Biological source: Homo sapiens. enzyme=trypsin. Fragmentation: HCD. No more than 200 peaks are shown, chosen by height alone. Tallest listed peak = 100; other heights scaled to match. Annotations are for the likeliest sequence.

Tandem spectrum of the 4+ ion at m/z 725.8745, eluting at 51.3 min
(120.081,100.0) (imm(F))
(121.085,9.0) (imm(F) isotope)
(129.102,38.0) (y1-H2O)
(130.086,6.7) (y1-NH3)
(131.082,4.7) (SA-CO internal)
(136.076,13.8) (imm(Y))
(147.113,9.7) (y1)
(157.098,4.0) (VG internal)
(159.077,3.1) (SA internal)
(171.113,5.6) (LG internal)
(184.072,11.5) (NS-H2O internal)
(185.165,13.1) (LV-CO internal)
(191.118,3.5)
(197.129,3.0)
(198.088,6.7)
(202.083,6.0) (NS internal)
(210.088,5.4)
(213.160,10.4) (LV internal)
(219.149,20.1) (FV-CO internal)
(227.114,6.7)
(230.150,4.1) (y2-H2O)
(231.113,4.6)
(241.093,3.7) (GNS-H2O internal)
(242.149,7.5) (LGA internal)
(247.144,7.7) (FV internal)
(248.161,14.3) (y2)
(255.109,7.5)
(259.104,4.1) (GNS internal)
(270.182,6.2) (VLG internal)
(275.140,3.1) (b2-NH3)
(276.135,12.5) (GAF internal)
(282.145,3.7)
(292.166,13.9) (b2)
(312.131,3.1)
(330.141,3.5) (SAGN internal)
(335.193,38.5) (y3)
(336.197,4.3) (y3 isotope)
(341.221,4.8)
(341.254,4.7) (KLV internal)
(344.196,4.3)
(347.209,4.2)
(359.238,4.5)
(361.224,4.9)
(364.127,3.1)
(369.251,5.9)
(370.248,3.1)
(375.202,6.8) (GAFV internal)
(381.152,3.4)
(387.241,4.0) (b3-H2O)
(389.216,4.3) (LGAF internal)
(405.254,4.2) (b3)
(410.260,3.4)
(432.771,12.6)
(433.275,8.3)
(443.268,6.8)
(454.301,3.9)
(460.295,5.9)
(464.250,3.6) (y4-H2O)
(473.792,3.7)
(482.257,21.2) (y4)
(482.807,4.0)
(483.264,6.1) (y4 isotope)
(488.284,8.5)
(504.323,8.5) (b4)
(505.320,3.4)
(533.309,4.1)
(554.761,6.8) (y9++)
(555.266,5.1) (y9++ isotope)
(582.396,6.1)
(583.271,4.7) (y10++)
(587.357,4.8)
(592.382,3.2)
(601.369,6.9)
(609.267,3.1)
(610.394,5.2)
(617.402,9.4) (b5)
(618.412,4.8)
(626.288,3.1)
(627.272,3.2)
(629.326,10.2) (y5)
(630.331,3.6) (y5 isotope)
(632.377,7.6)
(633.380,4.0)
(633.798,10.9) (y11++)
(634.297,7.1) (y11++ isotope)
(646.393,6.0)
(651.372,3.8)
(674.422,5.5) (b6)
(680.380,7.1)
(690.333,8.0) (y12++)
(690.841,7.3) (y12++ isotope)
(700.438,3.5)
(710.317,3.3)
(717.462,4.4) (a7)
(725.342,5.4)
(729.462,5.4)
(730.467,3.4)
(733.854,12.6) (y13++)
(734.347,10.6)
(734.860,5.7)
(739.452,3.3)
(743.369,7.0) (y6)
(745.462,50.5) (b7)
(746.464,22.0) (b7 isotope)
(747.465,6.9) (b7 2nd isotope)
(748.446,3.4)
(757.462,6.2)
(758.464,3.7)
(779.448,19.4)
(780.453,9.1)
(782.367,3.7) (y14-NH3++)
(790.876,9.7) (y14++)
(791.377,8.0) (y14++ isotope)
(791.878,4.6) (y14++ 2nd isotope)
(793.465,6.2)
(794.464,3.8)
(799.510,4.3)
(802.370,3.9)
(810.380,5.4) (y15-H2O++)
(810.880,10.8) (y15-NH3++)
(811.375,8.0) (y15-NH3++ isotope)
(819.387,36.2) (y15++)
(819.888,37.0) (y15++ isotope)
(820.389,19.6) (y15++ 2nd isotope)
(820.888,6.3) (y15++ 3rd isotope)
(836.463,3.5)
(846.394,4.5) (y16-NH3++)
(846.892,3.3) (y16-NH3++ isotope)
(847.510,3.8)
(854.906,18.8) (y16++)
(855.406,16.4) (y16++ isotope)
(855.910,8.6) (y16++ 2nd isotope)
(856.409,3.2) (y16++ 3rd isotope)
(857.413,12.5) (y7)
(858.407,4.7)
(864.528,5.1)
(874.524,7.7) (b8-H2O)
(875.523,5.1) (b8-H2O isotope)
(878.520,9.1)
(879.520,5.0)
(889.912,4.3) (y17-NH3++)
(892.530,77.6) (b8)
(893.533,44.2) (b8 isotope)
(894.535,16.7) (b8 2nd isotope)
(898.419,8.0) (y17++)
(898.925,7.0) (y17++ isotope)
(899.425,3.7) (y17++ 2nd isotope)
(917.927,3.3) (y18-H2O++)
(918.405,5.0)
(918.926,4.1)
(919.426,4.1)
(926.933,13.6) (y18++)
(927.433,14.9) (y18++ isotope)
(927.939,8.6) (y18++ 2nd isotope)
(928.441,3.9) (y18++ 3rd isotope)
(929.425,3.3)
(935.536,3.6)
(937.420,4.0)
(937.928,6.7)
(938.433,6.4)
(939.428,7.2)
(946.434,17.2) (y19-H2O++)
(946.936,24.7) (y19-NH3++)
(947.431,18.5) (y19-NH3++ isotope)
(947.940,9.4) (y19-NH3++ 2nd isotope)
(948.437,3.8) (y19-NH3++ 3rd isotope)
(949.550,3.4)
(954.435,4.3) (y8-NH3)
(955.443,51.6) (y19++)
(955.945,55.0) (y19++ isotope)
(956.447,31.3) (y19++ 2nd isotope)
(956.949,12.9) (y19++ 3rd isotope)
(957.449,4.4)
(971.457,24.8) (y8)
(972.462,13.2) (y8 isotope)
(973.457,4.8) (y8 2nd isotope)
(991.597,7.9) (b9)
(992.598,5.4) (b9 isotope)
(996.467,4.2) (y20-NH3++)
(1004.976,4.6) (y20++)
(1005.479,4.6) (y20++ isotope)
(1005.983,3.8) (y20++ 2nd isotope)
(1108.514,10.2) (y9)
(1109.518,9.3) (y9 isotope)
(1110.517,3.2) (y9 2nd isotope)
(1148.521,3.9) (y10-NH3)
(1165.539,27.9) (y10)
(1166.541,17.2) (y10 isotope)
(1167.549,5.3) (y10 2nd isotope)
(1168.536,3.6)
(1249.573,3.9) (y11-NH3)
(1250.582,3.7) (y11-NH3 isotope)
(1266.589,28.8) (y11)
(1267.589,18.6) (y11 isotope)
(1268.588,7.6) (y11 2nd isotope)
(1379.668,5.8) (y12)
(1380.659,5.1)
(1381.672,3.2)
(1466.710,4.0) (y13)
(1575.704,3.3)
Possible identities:
1) YKLVLGAFVGGSAGNSLTGHNNNFFSTK, probability 0.99
Formula: C131H198N36O39; Calculated monoisotopic mass: 2899.4617 Da; Matched intensity: 78%; Cleavages seen: 26 of 27; Protein match: Ficolin-1 (FCN1, O00602); Order not shown by the fragments: Y1-K2